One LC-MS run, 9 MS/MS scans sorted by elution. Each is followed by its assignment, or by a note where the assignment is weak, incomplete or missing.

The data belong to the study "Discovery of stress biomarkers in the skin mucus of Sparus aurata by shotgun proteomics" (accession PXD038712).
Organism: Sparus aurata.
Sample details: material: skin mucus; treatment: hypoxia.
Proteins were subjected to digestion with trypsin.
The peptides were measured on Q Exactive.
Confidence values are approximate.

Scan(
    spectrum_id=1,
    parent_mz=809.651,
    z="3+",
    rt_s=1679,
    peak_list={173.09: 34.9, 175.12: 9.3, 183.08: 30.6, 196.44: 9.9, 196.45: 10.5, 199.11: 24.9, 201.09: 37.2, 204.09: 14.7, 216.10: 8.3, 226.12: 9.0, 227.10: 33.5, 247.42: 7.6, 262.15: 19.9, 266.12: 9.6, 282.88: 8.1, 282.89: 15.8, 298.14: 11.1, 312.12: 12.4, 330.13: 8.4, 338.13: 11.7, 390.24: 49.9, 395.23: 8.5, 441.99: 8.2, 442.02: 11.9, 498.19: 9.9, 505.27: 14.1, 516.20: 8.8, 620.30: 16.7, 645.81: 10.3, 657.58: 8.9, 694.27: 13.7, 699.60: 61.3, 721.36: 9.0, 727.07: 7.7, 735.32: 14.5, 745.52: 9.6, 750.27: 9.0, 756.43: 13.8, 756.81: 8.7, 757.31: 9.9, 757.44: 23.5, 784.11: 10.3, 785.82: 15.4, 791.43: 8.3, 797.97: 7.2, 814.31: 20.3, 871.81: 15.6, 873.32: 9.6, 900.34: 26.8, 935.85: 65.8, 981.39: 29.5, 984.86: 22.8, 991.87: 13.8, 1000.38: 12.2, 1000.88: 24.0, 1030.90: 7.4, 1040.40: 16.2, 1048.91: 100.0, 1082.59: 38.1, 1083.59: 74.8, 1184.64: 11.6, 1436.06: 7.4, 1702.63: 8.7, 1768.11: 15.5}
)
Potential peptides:
1. EAEPEAGDDREMDMDDDDSRK picked at isotope +1 | 0.99
Calculated monoisotopic mass: 2424.9282 Da
Backbone bonds with an ion: 12 of 20
Order not shown by the fragments: E1-A2, G7-D8, R10-D13, M14-D15, S19-K21
Matched peaks: 1048.91 (y18++) | 935.85 (y16++) | 699.60 (y18+++) | 390.24 (y3) | 201.09 (b2) | 173.09 (a2) | 227.10 (internal EP) | 183.08 (b2-H2O) | 981.39 (y8) | 900.34 (y15++) | 199.11 (internal EP-CO) | 1000.88 (y17++ isotope) | 814.31 (y13++) | 620.30 (y5) | 1040.40 (y18-NH3++) | 735.32 (y6) | 505.27 (y4) | 991.87 (y17-NH3++) | 312.12 (b3-H2O) | 1000.38 (y17++) | 298.14 (internal AEP) | 757.31 (y12++ isotope) | 516.20 (internal DDRE) | 756.81 (y12++) | 330.13 (b3)

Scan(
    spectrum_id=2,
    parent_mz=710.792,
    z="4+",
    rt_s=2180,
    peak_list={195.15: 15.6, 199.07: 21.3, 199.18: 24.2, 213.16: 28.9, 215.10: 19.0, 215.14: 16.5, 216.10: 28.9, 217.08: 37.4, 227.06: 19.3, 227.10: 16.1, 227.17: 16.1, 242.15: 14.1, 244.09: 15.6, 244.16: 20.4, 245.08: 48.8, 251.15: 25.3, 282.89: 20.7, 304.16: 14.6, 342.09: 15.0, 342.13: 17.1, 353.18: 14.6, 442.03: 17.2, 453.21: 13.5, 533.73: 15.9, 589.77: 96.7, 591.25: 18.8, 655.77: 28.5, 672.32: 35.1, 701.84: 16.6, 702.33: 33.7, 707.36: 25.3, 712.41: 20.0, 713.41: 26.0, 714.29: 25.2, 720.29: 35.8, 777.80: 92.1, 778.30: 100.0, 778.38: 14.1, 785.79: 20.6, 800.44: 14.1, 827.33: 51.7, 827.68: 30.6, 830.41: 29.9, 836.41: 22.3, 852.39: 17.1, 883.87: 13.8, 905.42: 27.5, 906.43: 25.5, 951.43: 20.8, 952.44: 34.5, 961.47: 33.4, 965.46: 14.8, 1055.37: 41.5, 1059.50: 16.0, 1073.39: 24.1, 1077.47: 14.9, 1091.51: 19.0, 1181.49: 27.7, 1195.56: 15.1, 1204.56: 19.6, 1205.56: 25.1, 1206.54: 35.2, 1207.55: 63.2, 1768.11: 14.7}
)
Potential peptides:
1. EDDPEDKDEIVDEEDDDESTRTDK picked at isotope +1 | 0.90
Calculated monoisotopic mass: 2838.1323 Da
Backbone bonds with an ion: 10 of 23
Order not shown by the fragments: E1-D2, D3-E9, I10-V11, S19-K24
Matched peaks: 778.30 (y13++ isotope) | 777.80 (y13++) | 245.08 (b2) | 1055.37 (b9-H2O) | 217.08 (a2) | 720.29 (y12++) | 952.44 (y8 isotope) | 655.77 (y11++) | 1181.49 (y10) | 707.36 (y6) | 714.29 (internal PEDKDE) | 1073.39 (b9) | 836.41 (y7) | 951.43 (y8) | 227.06 (b2-H2O) | 591.25 (y10++) | 342.13 (internal DPE) | 533.73 (y9++) | 342.09 (b3-H2O) | 883.87 (y15++)

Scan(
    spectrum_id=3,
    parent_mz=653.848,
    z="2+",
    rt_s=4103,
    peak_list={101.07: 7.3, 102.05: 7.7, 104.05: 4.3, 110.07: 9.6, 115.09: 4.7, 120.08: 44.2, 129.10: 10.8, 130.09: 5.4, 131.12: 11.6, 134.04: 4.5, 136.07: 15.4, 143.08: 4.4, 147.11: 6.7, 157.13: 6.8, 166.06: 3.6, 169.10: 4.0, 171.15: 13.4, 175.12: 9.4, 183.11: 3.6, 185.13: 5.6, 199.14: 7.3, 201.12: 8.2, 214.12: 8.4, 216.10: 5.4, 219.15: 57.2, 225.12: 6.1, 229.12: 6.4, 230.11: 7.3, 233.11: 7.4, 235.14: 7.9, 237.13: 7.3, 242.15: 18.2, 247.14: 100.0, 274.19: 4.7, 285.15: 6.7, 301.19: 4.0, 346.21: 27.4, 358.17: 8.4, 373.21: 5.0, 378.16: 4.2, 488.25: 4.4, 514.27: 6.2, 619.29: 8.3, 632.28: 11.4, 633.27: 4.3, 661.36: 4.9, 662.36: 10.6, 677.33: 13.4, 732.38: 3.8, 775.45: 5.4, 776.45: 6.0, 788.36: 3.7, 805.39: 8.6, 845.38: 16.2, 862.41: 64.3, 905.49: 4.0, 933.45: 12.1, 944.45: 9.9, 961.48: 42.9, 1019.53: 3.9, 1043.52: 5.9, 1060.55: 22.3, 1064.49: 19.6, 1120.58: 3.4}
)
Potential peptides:
1. VFVVGQYRPAGN | 0.99
Calculated monoisotopic mass: 1305.6830 Da
Backbone bonds with an ion: 7 of 11
Order not shown by the fragments: V1-F2, P9-N12
Matched peaks: 247.14 (b2) | 862.41 (y8) | 219.15 (a2) | 120.08 (immonium F) | 961.48 (y9) | 346.21 (b3) | 1060.55 (y10) | 845.38 (y8-NH3) | 136.07 (immonium Y) | 171.15 (internal VV-CO) | 677.33 (y6) | 944.45 (y9-NH3) | 805.39 (y7) | 358.17 (y4) | 199.14 (internal VV) | 101.07 (immonium Q) | 285.15 (internal VGQ) | 514.27 (y5) | 1043.52 (y10-NH3) | 488.25 (internal YRPA) | 169.10 (internal PA) | 788.36 (y7-NH3)

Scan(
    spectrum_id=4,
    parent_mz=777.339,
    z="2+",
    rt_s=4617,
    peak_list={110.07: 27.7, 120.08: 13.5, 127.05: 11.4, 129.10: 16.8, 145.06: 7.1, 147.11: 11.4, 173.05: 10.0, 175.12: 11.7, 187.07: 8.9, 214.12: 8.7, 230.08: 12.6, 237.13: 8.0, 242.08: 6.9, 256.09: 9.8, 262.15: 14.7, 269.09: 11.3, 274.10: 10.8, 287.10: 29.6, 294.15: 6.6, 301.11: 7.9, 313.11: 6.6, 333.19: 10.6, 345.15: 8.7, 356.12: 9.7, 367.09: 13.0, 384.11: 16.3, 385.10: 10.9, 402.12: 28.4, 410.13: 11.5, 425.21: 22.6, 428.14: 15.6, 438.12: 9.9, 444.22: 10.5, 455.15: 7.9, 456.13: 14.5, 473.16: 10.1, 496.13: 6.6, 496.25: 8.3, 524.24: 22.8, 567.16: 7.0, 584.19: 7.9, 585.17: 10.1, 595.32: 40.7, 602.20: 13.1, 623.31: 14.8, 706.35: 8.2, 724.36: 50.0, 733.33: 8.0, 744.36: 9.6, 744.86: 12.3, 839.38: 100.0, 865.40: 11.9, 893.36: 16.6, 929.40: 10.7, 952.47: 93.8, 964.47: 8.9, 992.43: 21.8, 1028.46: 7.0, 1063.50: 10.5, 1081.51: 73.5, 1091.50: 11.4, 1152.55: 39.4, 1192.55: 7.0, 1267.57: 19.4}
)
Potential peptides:
1. N[Deamidated]GNDAEIDEGLYSR | 0.98
Calculated monoisotopic mass: 1552.6641 Da
Backbone bonds with an ion: 11 of 13
Order not shown by the fragments: N1-G2, G10-L11
Matched peaks: 839.38 (y7) | 952.47 (y8) | 1081.51 (y9) | 724.36 (y6) | 595.32 (y5) | 1152.55 (y10) | 287.10 (b3) | 402.12 (b4) | 425.21 (y3) | 1267.57 (y11) | 384.11 (b4-H2O) | 262.15 (y2) | 456.13 (b5-NH3) | 602.20 (b6) | 230.08 (internal ND) | 175.12 (y1) | 269.09 (b3-H2O) | 385.10 (b4-NH3) | 1063.50 (y9-H2O) | 473.16 (b5) | 585.17 (b6-NH3) | 173.05 (b2) | 187.07 (internal DA) | 706.35 (y6-H2O) | 455.15 (b5-H2O) | 584.19 (b6-H2O) | 301.11 (internal NDA) | 145.06 (a2)

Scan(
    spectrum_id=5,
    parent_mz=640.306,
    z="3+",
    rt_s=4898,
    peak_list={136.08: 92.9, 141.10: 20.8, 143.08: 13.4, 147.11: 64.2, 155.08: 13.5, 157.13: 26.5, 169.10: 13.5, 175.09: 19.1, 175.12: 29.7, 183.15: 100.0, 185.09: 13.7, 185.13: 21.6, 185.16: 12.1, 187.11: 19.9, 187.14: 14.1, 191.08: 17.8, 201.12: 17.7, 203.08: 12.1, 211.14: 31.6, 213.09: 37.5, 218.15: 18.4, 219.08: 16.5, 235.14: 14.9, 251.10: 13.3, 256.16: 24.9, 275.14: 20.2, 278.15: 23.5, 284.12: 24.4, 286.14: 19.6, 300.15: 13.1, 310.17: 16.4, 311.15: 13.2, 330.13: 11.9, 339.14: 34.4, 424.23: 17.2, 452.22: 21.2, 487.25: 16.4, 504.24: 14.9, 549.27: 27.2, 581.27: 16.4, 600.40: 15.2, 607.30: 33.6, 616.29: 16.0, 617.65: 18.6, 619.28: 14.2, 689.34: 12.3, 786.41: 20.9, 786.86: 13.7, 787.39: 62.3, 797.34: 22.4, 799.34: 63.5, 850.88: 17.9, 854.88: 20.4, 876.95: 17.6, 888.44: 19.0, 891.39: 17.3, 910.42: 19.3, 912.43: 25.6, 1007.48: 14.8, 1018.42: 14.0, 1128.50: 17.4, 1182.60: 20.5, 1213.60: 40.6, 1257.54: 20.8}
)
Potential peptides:
1. PISGGHIETDLPTC[Carbamidomethyl]MYK | 0.99
Calculated monoisotopic mass: 1917.8965 Da
Backbone bonds with an ion: 8 of 16
Order not shown by the fragments: P1-I2, S3-H6, T9-D10, P12-M15
Matched peaks: 183.15 (a2) | 136.08 (immonium Y) | 147.11 (y1) | 799.34 (y6) | 339.14 (internal SGGH) | 211.14 (b2) | 549.27 (b6) | 912.43 (y7) | 1257.54 (y10) | 854.88 (y15++) | 275.14 (b6++) | 1128.50 (y9) | 310.17 (y2) | 504.24 (b10++) | 1007.48 (b10)

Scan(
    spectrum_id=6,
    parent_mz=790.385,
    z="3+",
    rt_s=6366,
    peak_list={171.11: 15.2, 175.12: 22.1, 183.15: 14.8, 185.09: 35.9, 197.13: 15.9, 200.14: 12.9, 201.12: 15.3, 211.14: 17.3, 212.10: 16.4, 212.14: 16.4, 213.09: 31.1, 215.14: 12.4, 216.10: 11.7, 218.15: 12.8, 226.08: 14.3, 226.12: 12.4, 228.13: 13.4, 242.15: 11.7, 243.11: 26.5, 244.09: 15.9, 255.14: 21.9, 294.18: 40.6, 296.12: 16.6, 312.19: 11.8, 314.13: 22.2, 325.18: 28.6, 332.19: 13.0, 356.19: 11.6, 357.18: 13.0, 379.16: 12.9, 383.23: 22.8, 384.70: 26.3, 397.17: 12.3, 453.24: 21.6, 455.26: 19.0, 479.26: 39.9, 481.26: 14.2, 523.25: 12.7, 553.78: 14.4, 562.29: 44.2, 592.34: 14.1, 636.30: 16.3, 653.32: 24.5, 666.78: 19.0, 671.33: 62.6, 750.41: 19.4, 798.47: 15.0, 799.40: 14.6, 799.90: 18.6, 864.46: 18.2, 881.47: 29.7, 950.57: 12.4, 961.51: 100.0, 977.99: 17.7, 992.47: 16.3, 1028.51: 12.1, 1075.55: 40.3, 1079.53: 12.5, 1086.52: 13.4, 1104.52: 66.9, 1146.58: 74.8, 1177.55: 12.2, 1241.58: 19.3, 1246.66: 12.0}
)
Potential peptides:
1. DPTTNEITAAIHPQLQDNDFK picked at isotope +1 | 0.60
2. DPTTN[Deamidated]EITAAIHPQLQDNDFK | 0.25
Matched peaks under the best match: 1104.52 (y9) | 294.18 (y2) | 185.09 (a2) | 213.09 (b2) | 314.13 (b3) | 1241.58 (y10) | 799.90 (y14++ isotope) | 296.12 (b3-H2O) | 799.40 (y14++) | 1086.52 (y9-H2O) | 357.18 (internal NEI) | 523.25 (y4) | 397.17 (b4-H2O)

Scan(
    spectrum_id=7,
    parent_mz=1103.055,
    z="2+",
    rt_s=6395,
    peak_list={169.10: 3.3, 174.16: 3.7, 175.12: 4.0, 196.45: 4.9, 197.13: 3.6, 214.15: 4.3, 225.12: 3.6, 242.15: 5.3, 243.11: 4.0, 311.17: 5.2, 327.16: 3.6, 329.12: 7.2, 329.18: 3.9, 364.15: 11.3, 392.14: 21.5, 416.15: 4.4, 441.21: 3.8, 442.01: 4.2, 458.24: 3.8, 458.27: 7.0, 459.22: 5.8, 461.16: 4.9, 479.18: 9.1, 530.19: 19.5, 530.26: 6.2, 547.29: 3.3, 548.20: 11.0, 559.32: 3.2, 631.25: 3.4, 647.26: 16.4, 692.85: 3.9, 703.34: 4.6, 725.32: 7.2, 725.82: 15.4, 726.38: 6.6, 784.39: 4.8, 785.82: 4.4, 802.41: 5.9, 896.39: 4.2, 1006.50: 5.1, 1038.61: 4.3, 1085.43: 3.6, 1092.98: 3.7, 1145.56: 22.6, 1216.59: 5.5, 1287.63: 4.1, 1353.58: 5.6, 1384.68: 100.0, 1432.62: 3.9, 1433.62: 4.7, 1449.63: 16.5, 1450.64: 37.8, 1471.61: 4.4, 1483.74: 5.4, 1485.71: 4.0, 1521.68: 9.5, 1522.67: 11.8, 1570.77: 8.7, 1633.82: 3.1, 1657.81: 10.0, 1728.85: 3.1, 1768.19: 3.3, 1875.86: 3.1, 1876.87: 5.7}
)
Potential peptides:
1. QLSFASSVPAAPTQMETPVSR picked at isotope +1 | 0.99
Calculated monoisotopic mass: 2203.0943 Da
Backbone bonds with an ion: 13 of 20
Order not shown by the fragments: Q1-L2, P12-E16, P18-S20
Matched peaks: 1384.68 (y13) | 1145.56 (y10) | 1657.81 (y16) | 1570.77 (y15) | 458.27 (y4) | 530.26 (b5-NH3) | 802.41 (b8-H2O) | 459.22 (b4-NH3) | 1216.59 (y11) | 1483.74 (y14) | 242.15 (b2) | 311.17 (b3-H2O) | 703.34 (b7-H2O) | 214.15 (a2) | 1287.63 (y12) | 175.12 (y1) | 329.18 (b3) | 692.85 (y13++) | 458.24 (b4-H2O) | 327.16 (internal PTQ) | 197.13 (internal VP) | 225.12 (b2-NH3) | 547.29 (b5) | 169.10 (internal PA) | 559.32 (y5) | 1728.85 (y17)

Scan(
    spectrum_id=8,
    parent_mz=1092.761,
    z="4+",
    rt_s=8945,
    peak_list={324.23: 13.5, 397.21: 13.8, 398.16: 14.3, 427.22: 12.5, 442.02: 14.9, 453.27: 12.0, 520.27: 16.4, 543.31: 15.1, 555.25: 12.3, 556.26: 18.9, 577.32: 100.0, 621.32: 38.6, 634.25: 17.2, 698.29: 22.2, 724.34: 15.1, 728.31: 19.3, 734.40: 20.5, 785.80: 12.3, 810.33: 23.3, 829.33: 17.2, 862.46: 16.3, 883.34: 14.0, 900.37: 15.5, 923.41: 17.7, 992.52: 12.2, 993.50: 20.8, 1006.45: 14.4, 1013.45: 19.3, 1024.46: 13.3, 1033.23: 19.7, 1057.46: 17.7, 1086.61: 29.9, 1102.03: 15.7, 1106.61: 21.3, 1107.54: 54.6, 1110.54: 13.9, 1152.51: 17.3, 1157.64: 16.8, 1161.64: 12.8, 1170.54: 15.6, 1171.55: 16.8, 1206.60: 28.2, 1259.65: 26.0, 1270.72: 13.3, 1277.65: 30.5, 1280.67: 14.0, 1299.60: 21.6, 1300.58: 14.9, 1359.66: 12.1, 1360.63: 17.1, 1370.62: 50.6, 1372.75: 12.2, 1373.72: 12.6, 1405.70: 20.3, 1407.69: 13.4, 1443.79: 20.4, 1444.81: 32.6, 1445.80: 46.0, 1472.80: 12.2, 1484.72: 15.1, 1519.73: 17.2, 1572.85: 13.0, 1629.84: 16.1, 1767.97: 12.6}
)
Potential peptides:
1. EADFFAELTQPANDWNMALPSELEQNGAAVNMQLTNSTAK picked at isotope +1 | 0.65
2. EADFFAELTQPANDWN[Deamidated]MALPSELEQNGAAVNMQLTNSTAK | 0.10
3. EADFFAELTQPAN[Deamidated]DWNMALPSELEQNGAAVNMQLTNSTAK | 0.10
Matched peaks under the best match: 1107.54 (y10) | 621.32 (y6) | 1277.65 (y12) | 1206.60 (y11) | 1259.65 (y12-H2O) | 810.33 (b7) | 698.29 (internal PANDWN) | 993.50 (y9) | 734.40 (y7) | 1405.70 (y14) | 556.26 (internal PSELE) | 923.41 (b8) | 1152.51 (b10) | 1519.73 (y15) | 520.27 (y5) | 862.46 (y8) | 1102.03 (y21++) | 1006.45 (b9-H2O) | 398.16 (internal PAND) | 1024.46 (b9) | 427.22 (internal LPSE)

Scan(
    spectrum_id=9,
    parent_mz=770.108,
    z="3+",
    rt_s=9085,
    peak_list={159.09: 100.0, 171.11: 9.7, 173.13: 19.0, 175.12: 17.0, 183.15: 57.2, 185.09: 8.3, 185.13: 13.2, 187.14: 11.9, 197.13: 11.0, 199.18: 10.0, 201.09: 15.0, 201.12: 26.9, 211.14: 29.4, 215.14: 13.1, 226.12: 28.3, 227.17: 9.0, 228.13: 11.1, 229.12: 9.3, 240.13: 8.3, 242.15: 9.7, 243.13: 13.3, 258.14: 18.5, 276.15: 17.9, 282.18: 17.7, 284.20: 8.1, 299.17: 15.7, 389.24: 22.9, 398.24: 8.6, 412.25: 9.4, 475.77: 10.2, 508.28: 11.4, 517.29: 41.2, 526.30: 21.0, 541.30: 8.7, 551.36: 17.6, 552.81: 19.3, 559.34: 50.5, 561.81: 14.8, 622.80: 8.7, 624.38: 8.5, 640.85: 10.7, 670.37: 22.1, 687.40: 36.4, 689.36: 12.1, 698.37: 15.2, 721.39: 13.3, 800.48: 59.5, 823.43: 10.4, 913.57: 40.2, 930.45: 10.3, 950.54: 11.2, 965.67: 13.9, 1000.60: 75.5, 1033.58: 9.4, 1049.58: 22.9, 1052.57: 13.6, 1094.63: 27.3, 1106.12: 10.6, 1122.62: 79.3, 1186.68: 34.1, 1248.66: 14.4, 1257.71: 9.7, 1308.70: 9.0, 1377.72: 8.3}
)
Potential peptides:
1. PLALRPGASSTAWSLLQGLLEK | 0.99
Calculated monoisotopic mass: 2307.2951 Da
Backbone bonds with an ion: 14 of 21
Order not shown by the fragments: L4-R5, P6-S10, G18-L19, E21-K22
Matched peaks: 159.09 (immonium W) | 1122.62 (b12) | 1000.60 (y9) | 800.48 (y7) | 183.15 (a2) | 559.34 (y5) | 517.29 (b11-H2O++) | 913.57 (y8) | 687.40 (y6) | 1186.68 (y10) | 211.14 (b2) | 226.12 (internal PGA) | 1094.63 (a12) | 201.12 (internal SL) | 389.24 (y3) | 1049.58 (y20++) | 670.37 (y6-NH3) | 526.30 (b11++) | 552.81 (b12-H2O++) | 173.13 (internal SL-CO) | 258.14 (y2-H2O) | 276.15 (y2) | 282.18 (b3) | 551.36 (b5) | 299.17 (internal LQG) | 698.37 (b14++) | 561.81 (b12++) | 243.13 (internal LE) | 185.13 (internal LA) | 215.14 (internal LE-CO) | 689.36 (b14-H2O++) | 950.54 (b10) | 1106.12 (y21++) | 475.77 (b10++) | 199.18 (internal LL-CO) | 242.15 (internal LQ) | 1257.71 (y11) | 171.11 (internal GL) | 412.25 (internal LLQG) | 1033.58 (b11-H2O) | 1308.70 (b13) | 227.17 (internal LL) | 1377.72 (b14-H2O) | 284.20 (internal GLL)